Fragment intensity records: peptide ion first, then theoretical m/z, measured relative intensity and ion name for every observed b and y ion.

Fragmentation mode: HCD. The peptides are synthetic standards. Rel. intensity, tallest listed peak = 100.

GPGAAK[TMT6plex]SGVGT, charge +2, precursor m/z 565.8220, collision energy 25
	477.782   100.0 b9^2
	506.293   28.0 b10^2
	848.504   23.0 y7
	711.435   19.0 b6
	283.140   16.0 b4
	777.467   15.0 y6
	428.248   13.0 b8^2
	976.562   11.0 y9
	354.177   10.0 b5
	420.209   10.0 y5
	356.221   9.0 b6^2
	399.737   9.0 b7^2
	537.311   9.0 y10^2
	460.274   7.0 y8^2
	855.489   7.0 b8
	155.081   6.0 b2
	212.103   6.0 b3
	488.785   6.0 y9^2
	798.467   6.0 b7
	177.087   4.0 y2
	276.155   3.0 y3
	333.177   3.0 y4
	919.541   2.0 y8
	954.557   2.0 b9
	424.756   1.0 y7^2

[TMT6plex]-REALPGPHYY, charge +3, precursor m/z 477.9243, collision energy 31
	427.258   100.0 b6^2
	544.314   46.0 b8^2
	475.785   39.0 b7^2
	345.145   10.0 y2
	853.509   10.0 b6
	350.221   9.0 b4^2
	699.435   6.0 b4
	182.081   4.0 y1
	398.748   3.0 b5^2
	293.679   2.0 b3^2
	733.330   2.0 y6
	258.161   1.0 b2^2
	367.169   1.0 y6^2
	482.203   1.0 y3

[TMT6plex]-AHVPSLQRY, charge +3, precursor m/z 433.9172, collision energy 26
	438.266   100.0 b2
	763.410   79.0 y6
	382.208   65.0 y6^2
	537.335   42.0 b3
	666.357   37.0 y5
	579.325   13.0 y4
	219.637   11.0 b2^2
	301.207   6.0 b1
	466.241   5.0 y3
	269.171   4.0 b3^2
	361.213   1.0 b5^2
	431.743   1.0 y7^2

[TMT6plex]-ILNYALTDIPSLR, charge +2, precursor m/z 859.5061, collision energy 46
	585.372   100.0 y5
	343.254   75.0 b1
	175.119   69.0 y1
	570.381   64.0 b3
	472.288   40.0 y4
	456.338   37.0 b2
	733.445   34.0 b4
	804.482   29.0 b5
	288.203   11.0 y2
	1133.640   9.0 b8
	917.566   5.0 b6
	375.235   3.0 y3
	700.399   3.0 y6
	801.446   3.0 y7
	985.568   3.0 y9
	914.531   2.0 y8
	1148.631   2.0 y10
	1262.674   2.0 y11
	1375.758   2.0 y12
	1018.613   1.0 b7
	1543.893   1.0 b12

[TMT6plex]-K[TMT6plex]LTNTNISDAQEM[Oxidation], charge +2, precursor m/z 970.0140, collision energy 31
	723.422   100.0 b9^2
	822.970   55.0 b11^2
	887.491   52.0 b12^2
	758.940   40.0 b10^2
	622.392   27.0 b7^2
	565.850   22.0 b6^2
	665.908   16.0 b8^2
	295.096   11.0 y2
	166.053   10.0 y1
	1130.693   8.0 b6
	1243.777   8.0 b7
	1445.836   7.0 b9
	423.154   5.0 y3
	801.560   5.0 b3
	696.250   4.0 y6
	1016.650   4.0 b5
	494.192   3.0 y4
	915.603   3.0 b4
	1330.809   3.0 b8
	1516.874   2.0 b10

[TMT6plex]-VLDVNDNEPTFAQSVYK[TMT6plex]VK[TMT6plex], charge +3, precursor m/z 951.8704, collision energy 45
	557.350   100.0 b3
	329.239   39.0 b1
	885.488   31.0 b6
	376.276   22.0 y1
	442.323   22.0 b2
	656.418   22.0 b4
	1128.573   15.0 b8
	475.344   14.0 y2
	999.531   13.0 b7
	770.461   12.0 b5
	995.665   9.0 y4
	832.602   6.0 y3
	1181.766   6.0 y6
	498.336   2.0 y4^2
	547.871   2.0 y5^2
	1094.734   2.0 y5
	1380.861   2.0 y8
	655.416   1.0 y7^2
	1309.824   1.0 y7

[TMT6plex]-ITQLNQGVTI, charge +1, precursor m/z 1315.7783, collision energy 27
	1083.636   100.0 b8
	927.546   55.0 b6
	685.445   50.0 b4
	1184.684   44.0 b9
	799.488   40.0 b5
	572.361   32.0 b3
	984.568   32.0 b7
	343.254   12.0 b1
	444.302   11.0 b2
	973.531   5.0 y9
	744.425   3.0 y7
	517.298   2.0 y5
	631.341   2.0 y6
	872.484   1.0 y8